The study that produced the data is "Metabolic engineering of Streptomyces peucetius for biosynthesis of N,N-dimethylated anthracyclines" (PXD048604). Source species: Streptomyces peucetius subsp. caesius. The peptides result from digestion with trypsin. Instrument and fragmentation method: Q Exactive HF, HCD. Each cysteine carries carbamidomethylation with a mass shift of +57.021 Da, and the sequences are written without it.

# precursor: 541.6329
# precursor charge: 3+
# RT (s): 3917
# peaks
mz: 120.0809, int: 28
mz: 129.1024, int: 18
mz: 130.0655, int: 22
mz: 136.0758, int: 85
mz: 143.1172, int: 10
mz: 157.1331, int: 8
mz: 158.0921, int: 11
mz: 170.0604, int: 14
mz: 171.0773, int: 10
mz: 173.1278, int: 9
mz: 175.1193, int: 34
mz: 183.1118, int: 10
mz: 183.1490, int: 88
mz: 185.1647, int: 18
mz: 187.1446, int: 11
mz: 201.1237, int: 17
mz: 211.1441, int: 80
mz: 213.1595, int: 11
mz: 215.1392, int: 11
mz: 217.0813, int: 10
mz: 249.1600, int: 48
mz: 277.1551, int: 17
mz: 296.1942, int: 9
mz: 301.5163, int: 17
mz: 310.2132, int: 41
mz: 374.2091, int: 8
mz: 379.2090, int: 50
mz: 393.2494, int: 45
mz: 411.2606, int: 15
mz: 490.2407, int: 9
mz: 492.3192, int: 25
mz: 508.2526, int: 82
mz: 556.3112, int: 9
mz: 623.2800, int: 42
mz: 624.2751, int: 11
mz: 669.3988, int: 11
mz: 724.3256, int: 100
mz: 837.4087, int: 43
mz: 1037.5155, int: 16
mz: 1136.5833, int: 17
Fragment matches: 175.1193 y_1 +R, 379.2090 y_3 +GF, 508.2526 y_4 +E, 623.2800 y_5 +D, 724.3256 y_6 +T, 837.4087 y_7 +I, 1037.5155 y_9 +TV, 1136.5833 y_10 +V, 277.1551 b_2 +IY, 374.2091 b_3 +P, 158.0921 y_1-NH3, 490.2407 y_4-H2O, 669.3988 b_6-H2O, 249.1600 a_2, 173.1278 int VT-CO, 183.1118 int VT-H2O, 183.1490 int PI-CO, 185.1647 int IV-CO, 187.1446 int IT-CO, 201.1237 int VT, 211.1441 int PI, 213.1595 int IV, 215.1392 int IT, 217.0813 int TD, 310.2132 int PIV, 411.2606 int PIVT, 120.0809 Imm-F, 136.0758 Imm-Y
Proposed peptides:
  IYPIVTVITDEGFR	firm, 99%
PTMs: none | Chemical formula: C76H119N17O22 | Calculated monoisotopic mass: 1621.8716 Da | Precursor error: +3.3 ppm | Share of listed intensity explained: 82% | Bond coverage: 10 of 13 | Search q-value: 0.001 | Protein match: Proteasome subunit beta (prcB, A0ABY6I5F2) | Residues the ladder does not order: I1-Y2, T6-V7, G12-F13